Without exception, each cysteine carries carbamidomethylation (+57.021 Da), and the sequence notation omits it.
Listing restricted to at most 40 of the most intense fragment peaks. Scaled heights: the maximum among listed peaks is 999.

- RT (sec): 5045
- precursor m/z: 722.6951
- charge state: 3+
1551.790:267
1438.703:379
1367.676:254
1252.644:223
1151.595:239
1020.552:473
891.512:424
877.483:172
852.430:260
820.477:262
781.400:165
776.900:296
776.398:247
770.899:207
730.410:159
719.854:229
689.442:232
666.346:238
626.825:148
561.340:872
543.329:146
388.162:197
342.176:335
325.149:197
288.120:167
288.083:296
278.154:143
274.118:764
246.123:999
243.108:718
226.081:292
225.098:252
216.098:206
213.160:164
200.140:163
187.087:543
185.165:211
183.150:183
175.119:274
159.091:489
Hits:
1) SWNQVLADTMEAMKPFGIK - 99%
Modified residues: none; Theoretical neutral mass: 2165.0649 Da; Intensity explained: 68%; Cleavages seen: 11 of 18; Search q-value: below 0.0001; From protein: Cysteine--tRNA ligase, cytoplasmic (DPMN_014890, A0A9D4NCL4); Protein positions: 119-137; Neutral mass: 2165.063 Da
Assigned peaks:
| m/z | ion |
|---|---|
| 159.09 | imm(W) |
| 185.17 | int(VL-CO) |
| 213.16 | int(VL) |
| 243.11 | int(NQ) |
| 246.12 | a2 |
| 274.12 | b2 |
| 288.12 | int(ADT) |
| 342.18 | int(NQV) |
| 388.16 | b3 |
| 561.34 | y5 |
| 626.83 | y11++ |
| 719.85 | y13++ |
| 776.40 | y14++ |
| 776.90 | y14++ 13C |
| 781.40 | b7-H2O |
| 820.48 | y7 |
| 891.51 | y8 |
| 1020.55 | y9 |
| 1151.60 | y10 |
| 1252.64 | y11 |
| 1367.68 | y12 |
| 1438.70 | y13 |
| 1551.79 | y14 |

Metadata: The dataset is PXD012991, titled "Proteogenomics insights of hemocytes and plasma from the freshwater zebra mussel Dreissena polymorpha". Sample: Dreissena polymorpha. Digested with trypsin. What were the spectra measured on? Q Exactive.